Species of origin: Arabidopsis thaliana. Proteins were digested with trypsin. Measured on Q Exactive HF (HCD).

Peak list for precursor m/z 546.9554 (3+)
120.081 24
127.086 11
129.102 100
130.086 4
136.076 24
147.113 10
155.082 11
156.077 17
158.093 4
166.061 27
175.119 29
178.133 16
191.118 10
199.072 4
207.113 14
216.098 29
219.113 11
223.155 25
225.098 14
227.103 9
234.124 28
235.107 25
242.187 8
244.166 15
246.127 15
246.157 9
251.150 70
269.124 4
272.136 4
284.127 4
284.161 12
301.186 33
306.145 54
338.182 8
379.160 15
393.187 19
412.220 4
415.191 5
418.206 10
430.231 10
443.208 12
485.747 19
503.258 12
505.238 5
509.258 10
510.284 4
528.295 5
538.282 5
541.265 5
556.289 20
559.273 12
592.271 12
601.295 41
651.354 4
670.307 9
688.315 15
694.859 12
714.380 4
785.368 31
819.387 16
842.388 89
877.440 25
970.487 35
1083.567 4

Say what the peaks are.
ion	m/z
y1	147.113
y2	244.166
y3	301.186
y4	430.231
y5	559.273
y6	688.315
y7	785.368
y7++	393.187
y8	842.388
y9	970.487
y9++	485.747
y10	1083.567
y13++	694.859
y14+++	509.258
b2	251.150
b3	338.182
b5	556.289
y1-H2O	129.102
y1-NH3	130.086
y3-NH3	284.161
y4-H2O	412.220
y5-H2O	541.265
y6-H2O	670.307
b4-H2O++	234.124
b5-H2O	538.282
b6-H2O	651.354
a2	223.155
a5	528.295
int(GP-CO)	127.086
int(GP)	155.082
int(FA-CO)	191.118
int(SF-CO)	207.113
int(FA)	219.113
int(HS)	225.098
int(PE)	227.103
int(SF)	235.107
int(IK)	242.187
int(SFA)	306.145
imm(F)	120.081

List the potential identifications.
LHSFAIKGPEEEGPK, probability 99%